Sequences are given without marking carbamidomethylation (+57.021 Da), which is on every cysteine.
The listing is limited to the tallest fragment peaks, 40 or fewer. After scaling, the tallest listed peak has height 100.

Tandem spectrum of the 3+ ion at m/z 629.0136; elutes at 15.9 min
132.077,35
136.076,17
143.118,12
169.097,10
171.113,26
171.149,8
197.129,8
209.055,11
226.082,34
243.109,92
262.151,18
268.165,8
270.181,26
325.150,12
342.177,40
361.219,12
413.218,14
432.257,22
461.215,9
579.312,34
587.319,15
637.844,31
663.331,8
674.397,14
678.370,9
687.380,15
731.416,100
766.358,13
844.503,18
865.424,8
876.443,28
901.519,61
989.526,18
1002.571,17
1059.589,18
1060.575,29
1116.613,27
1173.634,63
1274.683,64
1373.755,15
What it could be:
* NQVAVVTGGGTGIGK(gg)AVSR	0.99
Modified residues: a diglycine remnant of ubiquitin on K15
Intensity explained: 76%
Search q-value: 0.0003
Taxon: Mus musculus
Neutral mass: 1884.019 Da
Order not shown by the fragments: N1-Q2, S18-R19
Fragment ions: 262.151 y2, 361.219 y3, 432.257 y4, 674.397 y5, 731.416 y6, 844.503 y7, 901.519 y8, 1002.571 y9, 1059.589 y10, 1116.613 y11, 1173.634 y12, 587.319 y12++, 1274.683 y13, 637.844 y13++, 1373.755 y14, 687.380 y14++, 243.109 b2, 342.177 b3, 413.218 b4, 678.370 y14-H2O++, 226.082 b2-NH3, 325.150 b3-NH3, 143.118 internal VA-CO, 171.113 internal VA, 270.181 internal VAV

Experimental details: The origin of the sample is Mus musculus. Recorded for this sample: material: liver tissue; health: normal tissue. Protein cleavage by trypsin. Which instrument and fragmentation? Orbitrap Fusion and HCD.